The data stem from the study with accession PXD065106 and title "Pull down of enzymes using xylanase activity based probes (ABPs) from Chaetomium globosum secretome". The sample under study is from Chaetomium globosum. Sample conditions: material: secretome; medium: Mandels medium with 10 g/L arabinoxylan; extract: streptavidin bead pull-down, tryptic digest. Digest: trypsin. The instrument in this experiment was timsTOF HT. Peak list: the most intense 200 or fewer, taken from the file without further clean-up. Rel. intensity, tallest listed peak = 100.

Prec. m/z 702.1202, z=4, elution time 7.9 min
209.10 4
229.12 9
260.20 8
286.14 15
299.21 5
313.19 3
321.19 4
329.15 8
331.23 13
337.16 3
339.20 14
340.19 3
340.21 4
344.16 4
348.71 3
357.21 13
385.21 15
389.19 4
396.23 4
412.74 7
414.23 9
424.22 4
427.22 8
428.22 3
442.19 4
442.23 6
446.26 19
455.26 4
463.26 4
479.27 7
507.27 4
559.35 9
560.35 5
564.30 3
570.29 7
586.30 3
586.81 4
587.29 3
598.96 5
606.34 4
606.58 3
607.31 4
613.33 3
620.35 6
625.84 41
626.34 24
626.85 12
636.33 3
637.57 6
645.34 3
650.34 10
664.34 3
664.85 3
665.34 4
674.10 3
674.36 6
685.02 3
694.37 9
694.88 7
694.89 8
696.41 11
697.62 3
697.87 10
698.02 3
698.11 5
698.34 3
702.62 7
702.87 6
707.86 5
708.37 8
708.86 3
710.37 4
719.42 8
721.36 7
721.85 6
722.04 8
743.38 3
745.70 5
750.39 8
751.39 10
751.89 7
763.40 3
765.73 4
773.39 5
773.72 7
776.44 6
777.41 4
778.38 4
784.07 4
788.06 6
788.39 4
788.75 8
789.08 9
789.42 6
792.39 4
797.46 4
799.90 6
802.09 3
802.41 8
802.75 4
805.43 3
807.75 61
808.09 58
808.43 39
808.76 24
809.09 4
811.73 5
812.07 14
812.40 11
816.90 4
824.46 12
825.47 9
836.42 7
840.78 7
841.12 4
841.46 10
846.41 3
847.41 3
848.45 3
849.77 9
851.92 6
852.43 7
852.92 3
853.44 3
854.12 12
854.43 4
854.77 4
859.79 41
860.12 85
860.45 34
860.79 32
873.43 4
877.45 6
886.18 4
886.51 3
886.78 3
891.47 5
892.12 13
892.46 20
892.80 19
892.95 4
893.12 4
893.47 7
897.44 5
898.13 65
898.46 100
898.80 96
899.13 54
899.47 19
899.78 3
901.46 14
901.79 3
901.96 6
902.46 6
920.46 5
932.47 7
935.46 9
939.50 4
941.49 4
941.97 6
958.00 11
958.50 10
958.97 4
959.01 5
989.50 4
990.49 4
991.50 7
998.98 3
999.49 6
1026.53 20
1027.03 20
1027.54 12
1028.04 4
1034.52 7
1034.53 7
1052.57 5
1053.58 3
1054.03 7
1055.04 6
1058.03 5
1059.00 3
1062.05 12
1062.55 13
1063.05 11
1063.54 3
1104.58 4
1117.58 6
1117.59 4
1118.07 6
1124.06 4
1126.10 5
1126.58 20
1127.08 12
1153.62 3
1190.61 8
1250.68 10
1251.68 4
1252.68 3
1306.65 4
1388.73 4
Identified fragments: int AH (209.10) | b2 (229.12) | y2 (260.20) | b3 (286.14) | int LQA (313.19) | int DGVG (329.15) | y3 (331.23) | int QAH (337.16) | y6-NH3 2+ (340.19) | y6 2+ (348.71) | a4 (357.21) | b4 (385.21) | y7 2+ (412.74) | a5 (414.23) | b5-H2O (424.22) | int PTLD (427.22) | int PTLD M+1 (428.22) | b5 (442.23) | y4 (446.26) | y12 3+ (463.26) | y5 (559.35) | y11 2+ (625.84) | y11 2+ M+1 (626.34) | y11 2+ M+2 (626.85) | y12 2+ (694.37) | y12 2+ M+1 (694.88) | y6 (696.41) | precursor-H2O 4+ (697.62) | precursor-NH3 4+ (697.87) | y19 3+ (708.37) | y13-NH3 2+ (743.38) | y21 3+ (788.75) | y21 3+ M+1 (789.08) | y21 3+ M+2 (789.42) | y22 3+ (807.75) | y22 3+ M+1 (808.09) | y22 3+ M+2 (808.43) | y22 3+ M+3 (808.76) | y7 (824.46) | y7 M+1 (825.47) | y23 3+ (840.78) | y23 3+ M+1 (841.12) | y23 3+ M+2 (841.46) | y15 2+ (851.92) | y15 2+ M+1 (852.43) | y15 2+ M+2 (852.92) | y24 3+ (859.79) | y24 3+ M+1 (860.12) | y24 3+ M+2 (860.45) | y24 3+ M+3 (860.79) | b17 2+ (877.45) | b9 (891.47) | y16-NH3 2+ (892.95) | y25 3+ (898.13) | y25 3+ M+1 (898.46) | y25 3+ M+2 (898.80) | y25 3+ M+3 (899.13) | y16 2+ (901.46) | y16 2+ M+1 (901.96) | y16 2+ M+2 (902.46) | y8 (939.50) | y17 2+ (958.00) | y17 2+ M+1 (958.50) | y17 2+ M+2 (959.01) | b19 2+ (991.50) | y18 2+ (1026.53) | y18 2+ M+1 (1027.03) | y18 2+ M+2 (1027.54) | y18 2+ M+3 (1028.04) | y9 (1052.57) | y9 M+1 (1053.58) | y19 2+ (1062.05) | y19 2+ M+1 (1062.55) | y19 2+ M+2 (1063.05) | y20-NH3 2+ (1117.58) | b21 2+ (1124.06) | y10 (1153.62) | y11 (1250.68) | y11 M+1 (1251.68) | y11 M+2 (1252.68)
Matches:
1. IDGVGLQAHLVAEDHPTLDQHIDAIK (0.99)
Calculated mass: 2804.4457 Da; Mass error: +2.1 ppm; Share of listed intensity explained: 65%; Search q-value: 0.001; Protein match: Beta-xylanase (CHGG_03680, Q2H7X4); Protein's organism: Chaetomium globosum; Measured neutral mass: 2804.452 Da; Residues whose order the peaks leave open: L6-Q7, A12-D14, I25-K26